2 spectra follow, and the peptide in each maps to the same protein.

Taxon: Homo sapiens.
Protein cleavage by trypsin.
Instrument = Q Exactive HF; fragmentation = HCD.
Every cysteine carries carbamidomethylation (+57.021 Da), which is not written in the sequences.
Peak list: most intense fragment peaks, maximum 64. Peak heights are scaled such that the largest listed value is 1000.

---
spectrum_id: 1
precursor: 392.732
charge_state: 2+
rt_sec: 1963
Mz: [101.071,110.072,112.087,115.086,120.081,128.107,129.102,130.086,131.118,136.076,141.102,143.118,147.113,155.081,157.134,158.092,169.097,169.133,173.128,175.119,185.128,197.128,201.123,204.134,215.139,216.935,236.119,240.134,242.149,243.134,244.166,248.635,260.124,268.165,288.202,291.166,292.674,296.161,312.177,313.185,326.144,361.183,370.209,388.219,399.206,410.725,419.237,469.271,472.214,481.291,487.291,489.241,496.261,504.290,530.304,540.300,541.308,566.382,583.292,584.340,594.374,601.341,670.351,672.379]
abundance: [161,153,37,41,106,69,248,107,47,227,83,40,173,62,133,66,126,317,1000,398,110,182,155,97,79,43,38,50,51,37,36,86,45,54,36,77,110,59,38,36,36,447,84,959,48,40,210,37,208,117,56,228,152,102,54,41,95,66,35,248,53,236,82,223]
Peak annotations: 147.113 (y1) | 204.134 (y2) | 291.166 (y3) | 388.219 (y4) | 487.291 (y5) | 584.340 (y6) | 292.674 (y6^2+) | 201.123 (b2) | 129.102 (y1-H2O) | 130.086 (y1-NH3) | 370.209 (y4-H2O) | 173.128 (a2)
Best candidate: TVPVPSGK
Conf.: 99%
Also possible: none
Probably co-isolated: RPGIGLSPSHR, 3+, precursor 392.89. Ions: 175.119 (y1) | 312.177 (y2) | 481.291 (b5) | 496.261 (y4) | 583.292 (y5) | 594.374 (b6)

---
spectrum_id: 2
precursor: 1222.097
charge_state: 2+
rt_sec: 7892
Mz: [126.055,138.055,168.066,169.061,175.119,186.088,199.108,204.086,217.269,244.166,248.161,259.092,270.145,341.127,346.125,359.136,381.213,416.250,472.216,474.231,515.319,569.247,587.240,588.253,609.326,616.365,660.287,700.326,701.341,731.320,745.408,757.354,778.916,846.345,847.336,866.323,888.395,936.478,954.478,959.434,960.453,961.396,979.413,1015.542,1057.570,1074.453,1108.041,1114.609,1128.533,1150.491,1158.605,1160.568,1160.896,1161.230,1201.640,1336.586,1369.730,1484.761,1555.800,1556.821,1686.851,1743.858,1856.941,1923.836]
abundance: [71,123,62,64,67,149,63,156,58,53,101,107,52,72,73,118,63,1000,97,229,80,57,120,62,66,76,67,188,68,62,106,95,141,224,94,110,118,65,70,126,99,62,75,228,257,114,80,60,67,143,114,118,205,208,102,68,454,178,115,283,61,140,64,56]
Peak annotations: 248.161 (y2) | 416.250 (y4) | 515.319 (y5) | 616.365 (y6) | 745.408 (y7) | 1015.542 (y10) | 1114.609 (y11) | 1201.640 (y12) | 1369.730 (y14) | 1484.761 (y15) | 1555.800 (y16) | 1743.858 (y18) | 1856.941 (y19) | 1108.041 (y22^2+) | 700.326 (b6) | 757.354 (b7) | 888.395 (b8) | 959.434 (b9) | 1074.453 (b10) | 199.108 (int PT) | 270.145 (int PAT) | 341.127 (int PTC-H2O) | 359.136 (int PTC) | 660.287 (int PTCLGM)
Best candidate: LDPTCLGMADPASVGNVETVPATK
Conf.: 99%
Also possible: none

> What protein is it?
G protein-regulated inducer of neurite outgrowth 1 (GPRIN1, Q7Z2K8).

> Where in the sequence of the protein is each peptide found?
LDPTCLGMADPASVGNVETVPATK (345-368), TVPVPSGK (582-589).

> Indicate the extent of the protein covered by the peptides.
32/1008 residues (3%).